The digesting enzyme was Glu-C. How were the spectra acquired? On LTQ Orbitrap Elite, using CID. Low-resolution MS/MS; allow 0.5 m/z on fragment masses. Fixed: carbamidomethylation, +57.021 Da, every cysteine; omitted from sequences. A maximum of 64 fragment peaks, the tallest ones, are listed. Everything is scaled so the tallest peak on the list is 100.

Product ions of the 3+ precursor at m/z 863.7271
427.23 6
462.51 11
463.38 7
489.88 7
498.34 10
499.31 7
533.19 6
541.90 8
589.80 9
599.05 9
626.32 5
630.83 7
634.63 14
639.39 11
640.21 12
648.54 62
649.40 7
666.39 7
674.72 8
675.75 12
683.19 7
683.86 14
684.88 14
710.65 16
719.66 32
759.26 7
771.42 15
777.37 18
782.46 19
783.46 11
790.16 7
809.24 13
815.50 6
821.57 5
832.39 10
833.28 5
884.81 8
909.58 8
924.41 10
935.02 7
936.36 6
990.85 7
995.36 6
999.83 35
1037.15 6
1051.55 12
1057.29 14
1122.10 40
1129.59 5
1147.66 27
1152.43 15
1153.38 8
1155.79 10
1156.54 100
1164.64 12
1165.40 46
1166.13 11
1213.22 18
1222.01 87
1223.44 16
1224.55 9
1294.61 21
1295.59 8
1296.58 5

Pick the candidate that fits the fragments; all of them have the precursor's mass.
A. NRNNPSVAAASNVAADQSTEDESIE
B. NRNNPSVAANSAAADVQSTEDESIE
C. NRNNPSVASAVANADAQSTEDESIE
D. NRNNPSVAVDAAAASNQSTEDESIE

NRNNPSVAAASNVAADQSTEDESIE, choice A.

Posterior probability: 0.99
Interpreted peaks: 909.58 is y8+ | 1152.43 is y10+ +DQ | 1223.44 is y11+ +A | 1294.61 is y12+ +A | 683.19 is b6+ | 782.46 is b7+ +V | 427.23 is b8++ +A | 924.41 is b9+ +A | 995.36 is b10+ +A | 498.34 is b10++ | 541.90 is b11++ +S | 599.05 is b12++ +N | 648.54 is b13++ +V | 683.86 is b14++ +A | 719.66 is b15++ +A | 777.37 is b16++ +D | 935.02 is b19++ +QST | 999.83 is b20++ +E | 1057.29 is b21++ +D | 1165.40 is b23++ +ES | 1222.01 is b24++ +I | 666.39 is b6-NH3+ | 589.80 is b12-H2O++ | 639.39 is b13-H2O++ | 783.46 is b7+ isotope | 1153.38 is y10+ isotope | 1224.55 is y11+ isotope